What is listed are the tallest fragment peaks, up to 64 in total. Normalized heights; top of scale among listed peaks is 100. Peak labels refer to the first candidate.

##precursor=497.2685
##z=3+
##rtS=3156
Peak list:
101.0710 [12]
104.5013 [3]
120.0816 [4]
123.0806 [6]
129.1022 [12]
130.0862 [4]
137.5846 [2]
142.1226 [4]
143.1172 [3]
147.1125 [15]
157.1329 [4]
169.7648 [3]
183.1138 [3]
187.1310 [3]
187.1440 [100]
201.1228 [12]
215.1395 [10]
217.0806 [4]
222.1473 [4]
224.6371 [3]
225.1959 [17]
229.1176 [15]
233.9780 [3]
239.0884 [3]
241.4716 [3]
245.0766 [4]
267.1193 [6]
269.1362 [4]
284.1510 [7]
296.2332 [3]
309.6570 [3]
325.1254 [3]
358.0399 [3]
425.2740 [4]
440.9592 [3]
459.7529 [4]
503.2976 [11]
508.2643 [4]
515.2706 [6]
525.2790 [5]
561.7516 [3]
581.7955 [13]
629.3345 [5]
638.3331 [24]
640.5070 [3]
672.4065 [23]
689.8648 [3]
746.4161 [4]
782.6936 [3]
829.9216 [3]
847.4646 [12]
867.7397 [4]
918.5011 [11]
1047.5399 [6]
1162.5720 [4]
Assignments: 147.1125 y1 +K | 503.2976 y4 +WGI | 746.4161 y6 +DK | 847.4646 y7 +T | 918.5011 y8 +A | 459.7529 y8++ | 1047.5399 y9 +E | 1162.5720 y10 +D | 581.7955 y10++ | 638.3331 y11++ +L | 215.1395 b2 +TI | 129.1022 y1-H2O | 130.0862 y1-NH3 | 515.2706 y9-H2O++ | 629.3345 y11-H2O++ | 187.1440 a2 | 201.1228 LD-CO internal | 217.0806 TD internal | 229.1176 LD internal | 245.0766 DE internal
Top candidate: TILDEATDKWGIK [99%]
Precursor mass error: +0.8 ppm
Backbone bonds with an ion: 8 of 12
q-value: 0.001
From protein: Band 7 domain-containing protein (CD630_08810, Q18A72)
Residues: 144-156
Protein's organism: Clostridioides difficile
Order not fixed by the main ion series: T1-I2, D8-K9, W10-I12

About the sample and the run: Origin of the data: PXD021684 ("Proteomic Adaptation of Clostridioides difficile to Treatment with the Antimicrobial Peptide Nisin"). Sampled organism(s): Clostridioides difficile 630. Sample details: strain: 630Δerm; genotype: wild type; material: cells; medium: brain heart infusion; treatment: none (control, before nisin); time: 0 min; extract: membrane fraction; method: Q Exactive, top10 DDA. The proteins were cleaved with trypsin. Which fragmentation method? HCD.